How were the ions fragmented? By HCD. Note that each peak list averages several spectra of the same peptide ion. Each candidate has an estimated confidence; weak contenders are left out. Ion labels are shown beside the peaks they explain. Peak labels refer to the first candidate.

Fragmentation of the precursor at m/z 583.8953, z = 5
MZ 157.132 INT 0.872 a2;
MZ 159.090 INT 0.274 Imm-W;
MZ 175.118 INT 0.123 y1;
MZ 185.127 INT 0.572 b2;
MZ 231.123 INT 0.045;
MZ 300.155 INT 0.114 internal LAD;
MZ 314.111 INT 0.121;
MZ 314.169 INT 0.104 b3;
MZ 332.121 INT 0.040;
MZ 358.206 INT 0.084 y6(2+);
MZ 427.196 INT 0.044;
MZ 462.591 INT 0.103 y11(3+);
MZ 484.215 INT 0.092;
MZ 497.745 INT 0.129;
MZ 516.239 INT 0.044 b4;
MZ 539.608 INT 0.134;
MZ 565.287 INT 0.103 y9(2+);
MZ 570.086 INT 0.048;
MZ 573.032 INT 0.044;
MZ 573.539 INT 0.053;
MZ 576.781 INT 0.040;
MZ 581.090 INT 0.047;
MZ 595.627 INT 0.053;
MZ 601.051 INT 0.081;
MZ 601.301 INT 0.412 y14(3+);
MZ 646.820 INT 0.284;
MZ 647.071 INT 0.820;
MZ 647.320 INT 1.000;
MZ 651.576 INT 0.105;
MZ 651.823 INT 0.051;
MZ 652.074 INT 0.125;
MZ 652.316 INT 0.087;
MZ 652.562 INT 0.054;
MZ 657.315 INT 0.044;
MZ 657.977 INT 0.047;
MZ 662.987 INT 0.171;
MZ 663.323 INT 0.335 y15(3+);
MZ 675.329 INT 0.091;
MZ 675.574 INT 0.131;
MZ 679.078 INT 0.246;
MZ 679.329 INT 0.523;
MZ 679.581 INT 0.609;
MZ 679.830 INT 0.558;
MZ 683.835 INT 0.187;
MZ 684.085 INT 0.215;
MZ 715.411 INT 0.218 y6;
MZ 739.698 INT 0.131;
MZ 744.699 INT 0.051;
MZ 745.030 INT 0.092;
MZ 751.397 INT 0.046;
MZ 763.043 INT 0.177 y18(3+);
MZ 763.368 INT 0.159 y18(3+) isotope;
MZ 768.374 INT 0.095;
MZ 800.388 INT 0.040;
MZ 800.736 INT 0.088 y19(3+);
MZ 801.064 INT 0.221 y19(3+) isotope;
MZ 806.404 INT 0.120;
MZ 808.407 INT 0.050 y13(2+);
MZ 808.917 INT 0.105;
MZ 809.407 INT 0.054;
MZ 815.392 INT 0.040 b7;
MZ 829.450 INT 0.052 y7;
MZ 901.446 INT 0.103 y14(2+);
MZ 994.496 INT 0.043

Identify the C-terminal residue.
Arginine, symbol R.

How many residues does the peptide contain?
23 residues.

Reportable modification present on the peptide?
Yes, report oxidation on W4.

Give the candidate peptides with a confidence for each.
ALEW[Oxidation]LADIWWDDKKHYNPSLKDR, probability 95%

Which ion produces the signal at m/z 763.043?
m/z 763.043 corresponds to y18(3+), i.e. the last 18 residues (ADIWWDDKKHYNPSLKDR), charge 3+.

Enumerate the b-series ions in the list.
b2, b3, b4 and b7.

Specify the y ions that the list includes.
y1, y6, y7, y9, y11, y13, y14, y15, y18 and y19.